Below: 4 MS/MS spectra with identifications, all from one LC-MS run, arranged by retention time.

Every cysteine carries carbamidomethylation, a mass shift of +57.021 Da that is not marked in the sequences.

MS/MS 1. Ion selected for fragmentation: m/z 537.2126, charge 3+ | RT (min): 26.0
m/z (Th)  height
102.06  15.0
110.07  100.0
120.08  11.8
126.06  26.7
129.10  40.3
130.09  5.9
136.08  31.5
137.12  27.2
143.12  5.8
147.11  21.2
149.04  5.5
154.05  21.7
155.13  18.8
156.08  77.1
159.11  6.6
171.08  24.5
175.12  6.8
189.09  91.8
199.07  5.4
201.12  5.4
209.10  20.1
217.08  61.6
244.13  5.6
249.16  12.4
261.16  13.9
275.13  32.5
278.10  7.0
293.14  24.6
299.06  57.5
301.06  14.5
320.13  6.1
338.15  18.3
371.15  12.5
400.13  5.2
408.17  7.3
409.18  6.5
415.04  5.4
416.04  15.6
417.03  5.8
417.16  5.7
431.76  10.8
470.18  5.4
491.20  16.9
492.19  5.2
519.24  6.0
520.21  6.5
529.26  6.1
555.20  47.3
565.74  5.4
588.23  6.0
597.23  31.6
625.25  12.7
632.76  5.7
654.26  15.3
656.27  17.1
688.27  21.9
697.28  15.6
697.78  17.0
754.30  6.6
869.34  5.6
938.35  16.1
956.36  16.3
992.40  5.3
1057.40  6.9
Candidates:
#1 SEEAHAEDSVM[Oxidation]DHH | 99%
Share of listed intensity explained: 61%
Taxon: Homo sapiens
Order not shown by the fragments: S1-E2, H5-A6
Assignments:
y1 156.08
y2 293.14
y3 408.17
y4 555.20
y4^2 278.10
y5 654.26
y6^2 371.15
y10^2 597.23
y11^2 632.76
y12^2 697.28
b2 217.08
b4 417.16
b6 625.25
b7 754.30
b8 869.34
b9 956.36
y2-H2O 275.13
y4-CH4SO 491.20
y10-H2O^2 588.23
y12-H2O^2 688.27
b2-H2O 199.07
b9-H2O 938.35
a2 189.09
int(AH) 209.10
int(EAH-H2O) 320.13
int(EAH) 338.15
int(M[Oxidation]DH) 400.13
int(EAHA) 409.18
imm E 102.06
imm H 110.07
y12^2 iso1 697.78

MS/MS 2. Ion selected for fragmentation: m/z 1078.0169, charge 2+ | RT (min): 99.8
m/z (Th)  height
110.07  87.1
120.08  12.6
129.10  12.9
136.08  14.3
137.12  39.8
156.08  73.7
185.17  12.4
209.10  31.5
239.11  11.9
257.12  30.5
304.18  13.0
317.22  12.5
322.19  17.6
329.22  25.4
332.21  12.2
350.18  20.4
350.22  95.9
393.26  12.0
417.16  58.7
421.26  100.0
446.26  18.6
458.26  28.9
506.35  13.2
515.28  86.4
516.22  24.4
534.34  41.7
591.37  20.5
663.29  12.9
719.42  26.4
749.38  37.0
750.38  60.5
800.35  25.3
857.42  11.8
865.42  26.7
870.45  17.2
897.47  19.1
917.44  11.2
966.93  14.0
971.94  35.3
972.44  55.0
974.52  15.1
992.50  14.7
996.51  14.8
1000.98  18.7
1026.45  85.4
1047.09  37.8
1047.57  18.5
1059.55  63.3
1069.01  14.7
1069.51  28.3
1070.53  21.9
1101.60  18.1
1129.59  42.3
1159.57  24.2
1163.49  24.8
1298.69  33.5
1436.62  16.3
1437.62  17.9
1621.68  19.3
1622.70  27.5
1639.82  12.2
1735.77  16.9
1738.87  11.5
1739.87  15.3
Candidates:
#1 VIHALGQSWHPEHFVCTH | 99%
Share of listed intensity explained: 57%
Taxon: Homo sapiens
Order not shown by the fragments: V1-I2, S8-H10, P11-E12
Assignments:
y1 156.08
y2 257.12
y3 417.16
y4 516.22
y5 663.29
y6 800.35
y8 1026.45
y11 1436.62
y16^2 971.94
b3 350.22
b4 421.26
b5 534.34
b6 591.37
b7 719.42
b10 1129.59
b14 1639.82
b15 1738.87
y2-H2O 239.11
b3-H2O 332.21
b9-H2O 974.52
a2 185.17
a4 393.26
a5 506.35
a10 1101.60
precursor-H2O^2 1069.01
precursor-NH3^2 1069.51
int(HA) 209.10
int(IHA) 322.19
imm H 110.07
imm F 120.08
y16^2 iso1 972.44
y11 iso1 1437.62
b15 iso1 1739.87

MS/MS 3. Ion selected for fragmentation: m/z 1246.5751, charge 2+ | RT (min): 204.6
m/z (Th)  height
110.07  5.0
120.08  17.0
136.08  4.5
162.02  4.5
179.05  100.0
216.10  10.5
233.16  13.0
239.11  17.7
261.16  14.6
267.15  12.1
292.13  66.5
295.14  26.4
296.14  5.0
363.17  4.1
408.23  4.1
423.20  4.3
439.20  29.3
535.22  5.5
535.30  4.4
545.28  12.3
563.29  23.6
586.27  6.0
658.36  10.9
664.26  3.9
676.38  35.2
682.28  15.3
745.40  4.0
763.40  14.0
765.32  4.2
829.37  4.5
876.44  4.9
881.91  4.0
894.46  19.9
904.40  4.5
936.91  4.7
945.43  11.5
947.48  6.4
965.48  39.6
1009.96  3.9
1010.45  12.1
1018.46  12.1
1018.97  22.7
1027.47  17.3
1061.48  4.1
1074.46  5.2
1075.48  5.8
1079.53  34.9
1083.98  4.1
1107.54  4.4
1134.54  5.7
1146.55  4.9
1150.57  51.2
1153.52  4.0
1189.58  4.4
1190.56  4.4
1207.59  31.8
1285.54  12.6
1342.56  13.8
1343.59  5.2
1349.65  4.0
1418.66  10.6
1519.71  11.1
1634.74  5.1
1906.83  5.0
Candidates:
#1 HTGPGILSMANAGPNTN[Deamidated]GSQFFIC | 98%
Share of listed intensity explained: 86%
Taxon: Homo sapiens
Order not shown by the fragments: H1-T2, P4-I6, P14-N15, G18-Q20
Assignments:
y1 179.05
y2 292.13
y3 439.20
y4 586.27
y9 1074.46
y11 1285.54
y12 1342.56
b2 239.11
b3 296.14
b6 563.29
b7 676.38
b8 763.40
b9 894.46
b10 965.48
b11 1079.53
b12 1150.57
b13 1207.59
b15 1418.66
b16 1519.71
b17 1634.74
b21^2 1027.47
b6-H2O 545.28
b7-H2O 658.36
b8-H2O 745.40
b9-H2O 876.44
b10-H2O 947.48
b13-H2O 1189.58
b13-NH3 1190.56
b20-NH3^2 945.43
b21-H2O^2 1018.46
b21-NH3^2 1018.97
a6 535.30
int(NT) 216.10
int(FI-CO) 233.16
int(FI) 261.16
int(FF-CO) 267.15
int(FF) 295.14
int(SQF) 363.17
int(FFI) 408.23
int(QFF) 423.20
imm H 110.07
imm F 120.08

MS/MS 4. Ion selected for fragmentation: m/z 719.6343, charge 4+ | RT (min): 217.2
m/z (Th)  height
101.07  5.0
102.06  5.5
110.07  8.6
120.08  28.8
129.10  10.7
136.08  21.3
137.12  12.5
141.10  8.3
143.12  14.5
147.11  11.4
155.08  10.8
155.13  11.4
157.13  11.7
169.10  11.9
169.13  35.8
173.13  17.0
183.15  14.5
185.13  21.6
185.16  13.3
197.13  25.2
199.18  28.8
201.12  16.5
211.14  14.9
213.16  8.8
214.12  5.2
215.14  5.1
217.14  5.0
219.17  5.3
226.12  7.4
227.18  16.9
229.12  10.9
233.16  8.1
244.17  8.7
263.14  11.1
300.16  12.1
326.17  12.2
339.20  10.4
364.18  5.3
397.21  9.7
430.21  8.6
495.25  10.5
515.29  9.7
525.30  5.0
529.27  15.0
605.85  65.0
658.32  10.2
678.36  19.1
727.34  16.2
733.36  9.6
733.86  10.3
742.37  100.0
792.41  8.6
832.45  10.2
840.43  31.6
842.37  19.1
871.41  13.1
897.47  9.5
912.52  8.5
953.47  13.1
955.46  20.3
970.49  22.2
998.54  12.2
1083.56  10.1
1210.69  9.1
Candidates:
#1 IADLAGNSEVILPVPAFNVIN[Deamidated]GGSHAGNK | 90%
Share of listed intensity explained: 44%
Taxon: Homo sapiens
Order not shown by the fragments: I1-A2, L4-S8, P13-V14, P15-A16, F17-V19, G22-N28
Assignments:
y1 147.11
y8 727.34
y8^2 364.18
y9 842.37
y10 955.46
y13^2 658.32
y15^3 495.25
y17^2 840.43
b2 185.13
b3 300.16
b8 742.37
b9 871.41
b10 970.49
b11 1083.56
y1-H2O 129.10
y15-H2O^2 733.36
y15-NH3^2 733.86
b10-NH3 953.47
a2 157.13
int(PAFN) 430.21
int(PAFNV) 529.27
imm E 102.06
imm H 110.07
imm F 120.08

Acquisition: Derived from Homo sapiens. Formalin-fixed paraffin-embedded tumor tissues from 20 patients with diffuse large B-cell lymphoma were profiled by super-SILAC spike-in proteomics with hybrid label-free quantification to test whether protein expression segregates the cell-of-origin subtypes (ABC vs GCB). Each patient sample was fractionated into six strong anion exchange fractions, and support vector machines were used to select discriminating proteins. Fragmentation method: HCD.